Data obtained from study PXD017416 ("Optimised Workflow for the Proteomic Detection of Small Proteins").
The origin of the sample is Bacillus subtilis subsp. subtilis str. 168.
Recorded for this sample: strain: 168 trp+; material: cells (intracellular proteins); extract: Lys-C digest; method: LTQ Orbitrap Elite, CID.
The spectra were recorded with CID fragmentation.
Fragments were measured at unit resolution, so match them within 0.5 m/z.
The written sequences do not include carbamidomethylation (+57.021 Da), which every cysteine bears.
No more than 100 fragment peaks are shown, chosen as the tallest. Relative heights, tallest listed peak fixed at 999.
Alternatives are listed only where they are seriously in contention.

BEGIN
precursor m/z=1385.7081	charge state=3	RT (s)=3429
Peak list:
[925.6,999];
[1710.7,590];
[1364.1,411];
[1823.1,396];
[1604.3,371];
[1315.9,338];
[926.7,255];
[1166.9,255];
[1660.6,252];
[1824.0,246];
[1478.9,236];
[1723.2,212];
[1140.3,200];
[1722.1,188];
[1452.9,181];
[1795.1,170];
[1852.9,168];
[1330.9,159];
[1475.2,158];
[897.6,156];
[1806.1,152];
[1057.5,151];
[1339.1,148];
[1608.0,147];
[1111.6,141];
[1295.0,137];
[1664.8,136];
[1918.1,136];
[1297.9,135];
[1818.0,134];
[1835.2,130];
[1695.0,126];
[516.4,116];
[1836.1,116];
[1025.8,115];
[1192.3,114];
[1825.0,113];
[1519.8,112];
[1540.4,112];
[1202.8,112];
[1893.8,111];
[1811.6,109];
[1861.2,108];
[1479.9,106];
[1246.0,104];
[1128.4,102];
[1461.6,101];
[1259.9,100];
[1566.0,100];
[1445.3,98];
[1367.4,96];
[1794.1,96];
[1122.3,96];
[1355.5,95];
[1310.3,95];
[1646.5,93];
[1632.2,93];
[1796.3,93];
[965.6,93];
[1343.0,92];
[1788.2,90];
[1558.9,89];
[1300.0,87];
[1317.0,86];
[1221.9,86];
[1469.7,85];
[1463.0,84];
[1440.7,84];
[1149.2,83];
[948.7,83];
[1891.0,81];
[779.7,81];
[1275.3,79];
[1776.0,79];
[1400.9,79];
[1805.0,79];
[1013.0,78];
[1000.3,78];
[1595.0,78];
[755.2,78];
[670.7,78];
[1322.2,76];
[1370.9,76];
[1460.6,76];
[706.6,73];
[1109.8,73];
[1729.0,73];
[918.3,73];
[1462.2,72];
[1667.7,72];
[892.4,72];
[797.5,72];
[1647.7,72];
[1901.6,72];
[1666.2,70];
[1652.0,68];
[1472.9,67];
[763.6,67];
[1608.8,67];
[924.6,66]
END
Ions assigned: 516.4 [y4]; 925.6 [y8]; 1111.6 [y10]; 1315.9 [y12]; 1478.9 [y13]; 1608.0 [y14]; 1025.8 [y18²⁺]; 1202.8 [y22²⁺]; 1310.3 [y25²⁺]; 1462.2 [y27²⁺]; 1604.3 [y30²⁺]; 1710.7 [y32²⁺]; 1861.2 [y35²⁺]; 948.7 [b9]; 797.5 [b15²⁺]; 1823.1 [b18]; 1339.1 [b26²⁺]; 1818.0 [y16-H2O]; 1109.8 [y20-H2O²⁺]; 1652.0 [y31-H2O²⁺]; 1805.0 [b18-H2O]; 1811.6 [b35-H2O²⁺]; 1297.9 [y12-H2O or y37³⁺]; 1664.8 [b16 or b32²⁺]; 926.7 [y8 M+1]; 1317.0 [y12 M+1]; 1479.9 [y13 M+1]; 1608.8 [y14 M+1]; 1824.0 [b18 M+1]
Assignment: YTGLEGDVLGIDRFGASAPGETIIN(+0.98)EYGFSVPNVVNRVK
Estimated probability: 0.80
Observed mass: 4154.102 Da